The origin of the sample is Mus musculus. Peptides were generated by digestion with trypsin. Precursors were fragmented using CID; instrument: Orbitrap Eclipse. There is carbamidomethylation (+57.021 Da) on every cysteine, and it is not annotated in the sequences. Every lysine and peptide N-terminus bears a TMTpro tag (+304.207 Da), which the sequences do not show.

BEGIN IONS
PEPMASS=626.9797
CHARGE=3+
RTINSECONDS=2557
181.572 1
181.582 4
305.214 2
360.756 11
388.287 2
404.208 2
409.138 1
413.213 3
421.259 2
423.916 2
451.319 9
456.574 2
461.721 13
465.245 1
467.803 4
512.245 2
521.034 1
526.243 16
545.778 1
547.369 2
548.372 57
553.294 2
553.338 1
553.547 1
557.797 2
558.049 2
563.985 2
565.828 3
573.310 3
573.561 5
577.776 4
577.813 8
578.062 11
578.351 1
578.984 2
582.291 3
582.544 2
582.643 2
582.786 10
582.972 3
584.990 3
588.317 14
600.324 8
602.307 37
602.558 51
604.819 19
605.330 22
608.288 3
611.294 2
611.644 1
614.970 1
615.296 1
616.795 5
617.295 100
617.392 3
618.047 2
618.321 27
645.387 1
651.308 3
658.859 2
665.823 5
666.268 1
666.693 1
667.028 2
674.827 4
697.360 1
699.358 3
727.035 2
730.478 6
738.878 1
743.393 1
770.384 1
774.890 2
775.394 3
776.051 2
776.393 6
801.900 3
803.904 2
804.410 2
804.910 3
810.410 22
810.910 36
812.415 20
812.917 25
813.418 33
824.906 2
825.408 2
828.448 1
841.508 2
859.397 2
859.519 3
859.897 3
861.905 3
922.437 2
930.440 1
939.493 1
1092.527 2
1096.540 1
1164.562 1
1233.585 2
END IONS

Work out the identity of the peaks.
m/z 451.319: y1 +K
m/z 548.372: y2 +P
m/z 828.448: y4 +LS[+79.9663]
m/z 465.245: b1 +C
m/z 651.308: b3 +GE
m/z 404.208: b4^2 +R
m/z 922.437: b5 +D
m/z 461.721: b5^2
m/z 526.243: b6^2 +E
m/z 1164.562: b7 +L
m/z 582.786: b7^2
m/z 617.392: y3-H3PO4
m/z 697.360: y3-H2O
m/z 730.478: y4-H3PO4
m/z 859.519: y5-H3PO4
m/z 939.493: y5-H2O
m/z 565.828: y7-H3PO4^2
m/z 658.859: y9-H3PO4^2
m/z 1233.585: b8-H3PO4
m/z 617.295: b8-H3PO4^2
m/z 665.823: b9-H3PO4^2
m/z 305.214: tag ion

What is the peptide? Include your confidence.
CGERDELS[+79.9663]PK (confident)

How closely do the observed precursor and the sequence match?
A theoretical m/z of 626.9807 puts the error at -1.6 ppm.

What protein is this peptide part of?
NGFI-A-binding protein 1 (Nab1, Q61122), residues 320 to 329.

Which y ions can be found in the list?
y1, y2 and y4.